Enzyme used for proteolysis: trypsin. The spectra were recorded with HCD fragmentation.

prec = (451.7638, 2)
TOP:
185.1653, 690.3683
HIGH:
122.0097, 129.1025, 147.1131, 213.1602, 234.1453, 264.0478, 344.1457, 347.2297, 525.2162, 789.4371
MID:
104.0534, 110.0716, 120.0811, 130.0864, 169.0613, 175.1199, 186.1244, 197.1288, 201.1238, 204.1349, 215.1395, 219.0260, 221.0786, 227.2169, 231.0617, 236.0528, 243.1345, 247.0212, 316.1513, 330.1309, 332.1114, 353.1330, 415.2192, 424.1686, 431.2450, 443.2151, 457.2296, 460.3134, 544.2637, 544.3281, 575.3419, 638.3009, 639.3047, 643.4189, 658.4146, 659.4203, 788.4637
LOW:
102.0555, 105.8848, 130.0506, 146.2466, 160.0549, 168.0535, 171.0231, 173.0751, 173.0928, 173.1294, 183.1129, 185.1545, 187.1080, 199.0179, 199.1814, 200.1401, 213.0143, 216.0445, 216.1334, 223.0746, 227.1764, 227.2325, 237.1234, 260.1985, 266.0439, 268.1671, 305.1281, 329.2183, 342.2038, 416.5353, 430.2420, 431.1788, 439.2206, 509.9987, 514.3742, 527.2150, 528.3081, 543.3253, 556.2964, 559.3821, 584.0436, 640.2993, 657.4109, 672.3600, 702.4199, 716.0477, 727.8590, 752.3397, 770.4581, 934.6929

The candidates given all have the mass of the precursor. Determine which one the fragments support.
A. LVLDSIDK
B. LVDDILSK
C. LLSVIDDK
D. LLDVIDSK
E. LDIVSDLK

Option B, LVDDILSK.

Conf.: 99%
Peak assignments: 129.1025: y1-H2O | 130.0864: y1-NH3 | 147.1131: y1 | 173.1294: internal LS-CO | 183.1129: internal LS-H2O | 185.1653: a2 | 199.1814: internal IL-CO | 201.1238: internal LS | 213.1602: b2 | 216.1334: y2-H2O | 227.1764: internal IL | 231.0617: internal DD | 234.1453: y2 | 329.2183: y3-H2O | 330.1309: internal VDD | 342.2038: internal DIL | 344.1457: internal DDI | 347.2297: y3 | 415.2192: a4 | 443.2151: b4 | 457.2296: internal DDIL | 460.3134: y4 | 528.3081: a5 | 556.2964: b5 | 575.3419: y5 | 672.3600: y6-H2O | 690.3683: y6 | 789.4371: y7